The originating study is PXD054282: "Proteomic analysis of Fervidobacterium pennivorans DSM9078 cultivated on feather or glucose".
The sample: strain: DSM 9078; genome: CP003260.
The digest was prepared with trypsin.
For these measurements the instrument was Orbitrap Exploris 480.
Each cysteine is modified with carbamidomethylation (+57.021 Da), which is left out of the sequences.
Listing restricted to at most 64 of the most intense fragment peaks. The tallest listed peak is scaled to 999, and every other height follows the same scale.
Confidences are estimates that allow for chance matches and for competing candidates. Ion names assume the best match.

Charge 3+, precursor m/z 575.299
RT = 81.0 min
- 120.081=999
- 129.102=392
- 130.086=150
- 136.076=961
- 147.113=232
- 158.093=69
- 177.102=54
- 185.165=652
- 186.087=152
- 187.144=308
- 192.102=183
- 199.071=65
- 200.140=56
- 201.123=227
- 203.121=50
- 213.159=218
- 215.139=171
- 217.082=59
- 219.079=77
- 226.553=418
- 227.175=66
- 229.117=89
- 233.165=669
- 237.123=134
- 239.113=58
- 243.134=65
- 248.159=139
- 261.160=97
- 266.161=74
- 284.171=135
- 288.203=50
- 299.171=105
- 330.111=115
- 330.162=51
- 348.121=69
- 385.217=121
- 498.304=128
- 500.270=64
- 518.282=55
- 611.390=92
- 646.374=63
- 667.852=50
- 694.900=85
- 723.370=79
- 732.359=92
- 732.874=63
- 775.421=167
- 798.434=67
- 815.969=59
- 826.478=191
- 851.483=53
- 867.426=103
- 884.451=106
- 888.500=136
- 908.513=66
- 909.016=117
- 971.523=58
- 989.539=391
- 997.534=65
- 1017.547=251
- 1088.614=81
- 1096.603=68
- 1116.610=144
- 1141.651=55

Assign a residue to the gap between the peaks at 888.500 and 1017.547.
That is a gap of 129.047, so it matches glutamate (E) (residue mass 129.043).

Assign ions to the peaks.
147.113: y1 +K, 518.282: y4 +Q[Deamidated]LE, 646.374: y5 +K, 775.421: y6 +E, 888.500: y7 +I, 1017.547: y8 +E, 1116.610: y9 +V, 667.852: y11 2+ +SM, 732.359: y12 2+ +E, 261.160: b2 +FI, 129.102: y1-H2O, 130.086: y1-NH3, 500.270: y4-H2O, 723.370: y12-H2O 2+, 233.165: a2, 330.111: ESM-H2O internal, 348.121: ESM internal, 120.081: Imm-F

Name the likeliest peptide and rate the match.
FIESMVEIEKQ[Deamidated]LEK
Confidence: fairly high, 95%

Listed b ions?
b2.

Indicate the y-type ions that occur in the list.
y1, y4, y5, y6, y7, y8, y9, y11 and y12.

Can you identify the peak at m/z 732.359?
What appears at m/z 732.359 is y12 2+, namely the last 12 residues (ESMVEIEKQLEK), charge 2+.